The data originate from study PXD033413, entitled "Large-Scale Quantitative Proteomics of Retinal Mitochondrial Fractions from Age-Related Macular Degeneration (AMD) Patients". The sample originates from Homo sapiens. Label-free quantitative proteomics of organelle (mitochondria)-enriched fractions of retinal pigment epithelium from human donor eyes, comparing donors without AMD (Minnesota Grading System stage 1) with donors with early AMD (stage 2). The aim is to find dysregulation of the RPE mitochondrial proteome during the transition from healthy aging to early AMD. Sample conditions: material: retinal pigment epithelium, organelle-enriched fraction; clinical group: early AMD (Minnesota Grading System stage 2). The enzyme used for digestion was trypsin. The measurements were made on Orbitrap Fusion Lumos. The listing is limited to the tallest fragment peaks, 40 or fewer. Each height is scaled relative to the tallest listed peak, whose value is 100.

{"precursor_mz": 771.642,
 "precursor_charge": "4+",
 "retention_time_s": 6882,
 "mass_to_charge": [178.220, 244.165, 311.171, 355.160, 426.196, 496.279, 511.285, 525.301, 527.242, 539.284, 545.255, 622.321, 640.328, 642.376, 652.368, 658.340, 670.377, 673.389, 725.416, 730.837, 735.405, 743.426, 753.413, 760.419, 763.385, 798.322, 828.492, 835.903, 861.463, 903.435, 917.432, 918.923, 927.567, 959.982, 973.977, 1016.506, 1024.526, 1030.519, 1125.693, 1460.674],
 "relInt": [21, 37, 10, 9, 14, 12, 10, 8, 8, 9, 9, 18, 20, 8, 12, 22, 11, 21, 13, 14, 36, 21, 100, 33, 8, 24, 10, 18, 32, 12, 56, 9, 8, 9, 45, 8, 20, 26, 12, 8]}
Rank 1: AQSHDC[+57.0215]VPVLSEHPLYILYTSGTTGLPK (fairly high)
Elemental formula: C138H215N35O43S | Species: Homo sapiens | Residues the ladder does not order: A1-V7, P8-H13, P14-L15, G22-L26, P27-K28
Explained peaks:
ion	m/z
y2	244.165
b10-H2O^2	545.255
y7	673.389
b13^2	730.837
y8	760.419
b7	798.322
b15^2	835.903
y9	861.463
b16^2	917.432
b17^2	973.977
y10	1024.526
b18^2	1030.519
b13	1460.674